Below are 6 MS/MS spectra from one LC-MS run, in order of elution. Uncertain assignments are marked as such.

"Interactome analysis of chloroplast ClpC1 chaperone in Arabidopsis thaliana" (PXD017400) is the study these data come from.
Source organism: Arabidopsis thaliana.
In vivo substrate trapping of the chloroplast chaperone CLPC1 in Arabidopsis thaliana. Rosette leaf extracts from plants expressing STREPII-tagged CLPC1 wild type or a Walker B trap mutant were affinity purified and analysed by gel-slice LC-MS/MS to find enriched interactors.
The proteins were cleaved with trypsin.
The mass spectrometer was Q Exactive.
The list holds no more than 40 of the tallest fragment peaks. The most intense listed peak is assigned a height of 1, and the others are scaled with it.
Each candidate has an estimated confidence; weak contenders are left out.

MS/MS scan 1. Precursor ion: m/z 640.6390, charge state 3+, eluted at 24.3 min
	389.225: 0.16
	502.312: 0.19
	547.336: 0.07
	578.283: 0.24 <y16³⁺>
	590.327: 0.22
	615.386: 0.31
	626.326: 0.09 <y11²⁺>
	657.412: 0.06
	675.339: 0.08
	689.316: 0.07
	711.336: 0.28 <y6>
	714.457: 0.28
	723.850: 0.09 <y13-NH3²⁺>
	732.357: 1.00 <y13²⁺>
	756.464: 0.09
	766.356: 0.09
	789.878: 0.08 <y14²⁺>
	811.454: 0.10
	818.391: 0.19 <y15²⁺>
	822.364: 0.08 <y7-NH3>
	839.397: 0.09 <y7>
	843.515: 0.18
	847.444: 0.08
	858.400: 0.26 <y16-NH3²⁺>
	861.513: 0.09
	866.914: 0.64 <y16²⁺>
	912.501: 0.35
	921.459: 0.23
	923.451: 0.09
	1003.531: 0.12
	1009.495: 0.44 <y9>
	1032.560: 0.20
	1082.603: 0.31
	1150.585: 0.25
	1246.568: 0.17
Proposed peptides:
1) WPGDPDNKGIQTYNDAK at M+1 - 99%
Modified residues: none; Elemental formula: C84H123N23O29

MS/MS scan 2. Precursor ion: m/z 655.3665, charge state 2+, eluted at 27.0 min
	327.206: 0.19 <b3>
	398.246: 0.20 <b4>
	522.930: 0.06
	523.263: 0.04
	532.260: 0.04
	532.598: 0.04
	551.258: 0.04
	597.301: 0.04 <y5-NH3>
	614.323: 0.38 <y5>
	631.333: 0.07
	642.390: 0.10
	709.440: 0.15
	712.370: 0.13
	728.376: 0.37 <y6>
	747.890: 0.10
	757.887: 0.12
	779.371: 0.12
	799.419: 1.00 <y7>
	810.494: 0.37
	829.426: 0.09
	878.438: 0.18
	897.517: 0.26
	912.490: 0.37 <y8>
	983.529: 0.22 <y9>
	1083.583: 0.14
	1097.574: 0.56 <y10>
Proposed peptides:
1) VINALANPID[+57.0215]GR - 70%

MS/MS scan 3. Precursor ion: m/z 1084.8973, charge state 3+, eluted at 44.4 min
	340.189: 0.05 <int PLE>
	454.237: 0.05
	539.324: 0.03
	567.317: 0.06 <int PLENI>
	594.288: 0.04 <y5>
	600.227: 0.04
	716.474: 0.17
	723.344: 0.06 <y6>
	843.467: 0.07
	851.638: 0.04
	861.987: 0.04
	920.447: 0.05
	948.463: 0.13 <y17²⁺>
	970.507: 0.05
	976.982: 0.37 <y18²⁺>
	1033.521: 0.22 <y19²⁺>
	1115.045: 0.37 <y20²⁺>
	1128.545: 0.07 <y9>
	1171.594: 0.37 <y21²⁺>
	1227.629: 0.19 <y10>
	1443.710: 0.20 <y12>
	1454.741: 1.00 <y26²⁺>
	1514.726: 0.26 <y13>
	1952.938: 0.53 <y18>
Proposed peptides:
1) ATGIPLENILYLGGPNIASEVYNKEYANAR at M+2 - 55%
2) ATGIPLEN[+0.9840]ILYLGGPNIASEVYNKEYANAR at M+1 - 35%

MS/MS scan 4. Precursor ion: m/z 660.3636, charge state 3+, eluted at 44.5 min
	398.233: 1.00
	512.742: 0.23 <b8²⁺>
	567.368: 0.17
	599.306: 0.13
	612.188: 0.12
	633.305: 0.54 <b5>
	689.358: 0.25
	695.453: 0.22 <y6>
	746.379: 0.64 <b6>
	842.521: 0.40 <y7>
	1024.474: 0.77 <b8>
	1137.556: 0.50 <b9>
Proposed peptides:
1) GFK[+57.0215]DQIYDIFQLLPPK - 15%
2) [+57.0215]-GFKDQIYDIFQLLPPK - 15%
3) GFKD[+57.0215]QIYDIFQLLPPK - 5%

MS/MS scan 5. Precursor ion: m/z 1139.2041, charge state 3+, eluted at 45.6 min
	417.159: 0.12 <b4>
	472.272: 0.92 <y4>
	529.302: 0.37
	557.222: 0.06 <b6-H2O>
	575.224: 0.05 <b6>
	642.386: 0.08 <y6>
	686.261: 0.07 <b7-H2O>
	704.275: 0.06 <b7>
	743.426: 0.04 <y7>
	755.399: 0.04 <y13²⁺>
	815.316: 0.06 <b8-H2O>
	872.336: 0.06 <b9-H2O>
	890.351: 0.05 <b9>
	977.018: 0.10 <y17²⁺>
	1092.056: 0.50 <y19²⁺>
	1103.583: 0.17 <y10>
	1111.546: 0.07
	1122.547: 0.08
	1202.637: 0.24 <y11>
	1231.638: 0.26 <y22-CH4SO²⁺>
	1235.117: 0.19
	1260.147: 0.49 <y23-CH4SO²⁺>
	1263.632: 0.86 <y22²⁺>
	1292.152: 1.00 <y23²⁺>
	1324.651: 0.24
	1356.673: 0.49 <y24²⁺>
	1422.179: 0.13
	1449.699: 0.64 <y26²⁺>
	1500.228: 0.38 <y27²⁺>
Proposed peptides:
1) AESETGEEGPM[+15.9949]VTESDIQH[+57.0215]IVSSWTGIPVEK - 15%
2) AESETGEEGPM[+15.9949]VTESD[+57.0215]IQHIVSSWTGIPVEK - 10%
3) AESETGEEGPM[+15.9949]VTE[+57.0215]SDIQHIVSSWTGIPVEK - 10%

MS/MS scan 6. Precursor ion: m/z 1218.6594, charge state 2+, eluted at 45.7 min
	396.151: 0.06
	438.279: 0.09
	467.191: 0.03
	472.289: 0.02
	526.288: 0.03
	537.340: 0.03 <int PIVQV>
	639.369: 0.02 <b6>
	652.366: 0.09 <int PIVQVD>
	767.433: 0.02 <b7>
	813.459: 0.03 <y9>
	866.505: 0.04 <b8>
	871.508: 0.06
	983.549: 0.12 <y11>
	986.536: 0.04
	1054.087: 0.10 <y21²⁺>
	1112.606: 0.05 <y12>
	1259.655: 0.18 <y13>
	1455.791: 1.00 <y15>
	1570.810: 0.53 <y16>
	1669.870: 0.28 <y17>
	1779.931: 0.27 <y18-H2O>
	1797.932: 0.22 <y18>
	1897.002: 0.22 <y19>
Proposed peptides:
1) SEIPIVQVDPVFEGLD[-18.0106]GGVGSLVK - 30%
2) SEIPIVQVDPVFEGLDGGVGS[-18.0106]LVK - 5%